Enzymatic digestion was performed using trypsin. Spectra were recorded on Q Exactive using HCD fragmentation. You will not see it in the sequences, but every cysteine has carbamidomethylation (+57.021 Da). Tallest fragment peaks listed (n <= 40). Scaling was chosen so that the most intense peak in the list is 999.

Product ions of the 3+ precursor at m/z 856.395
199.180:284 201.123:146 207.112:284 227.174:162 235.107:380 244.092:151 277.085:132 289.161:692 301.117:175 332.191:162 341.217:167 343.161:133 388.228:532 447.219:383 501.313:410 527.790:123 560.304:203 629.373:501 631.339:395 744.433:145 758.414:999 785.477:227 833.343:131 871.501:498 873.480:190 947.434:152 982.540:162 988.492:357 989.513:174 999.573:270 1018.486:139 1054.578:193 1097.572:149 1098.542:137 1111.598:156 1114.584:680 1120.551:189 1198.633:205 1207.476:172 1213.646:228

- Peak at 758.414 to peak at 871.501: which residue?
  The peaks are 113.087 apart, matching leucine or isoleucine (L/I) with residue mass 113.084.

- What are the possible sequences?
  1. YAFSGGSYSSAEM[+15.9949]VDQLEQLVNR - firm, 99%

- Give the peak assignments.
  207.112: a2 | 235.107: b2 | 244.092: internal DQ | 277.085: internal EM[+15.9949] | 289.161: y2 | 341.217: internal QLV | 343.161: internal VDQ | 388.228: y3 | 501.313: y4 | 629.373: y5 | 758.414: y6 | 833.343: b8 | 871.501: y7 | 982.540: y8-17 | 1114.584: y9 | 1207.476: b12 | 1213.646: y10

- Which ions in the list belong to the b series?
  b2, b8 and b12.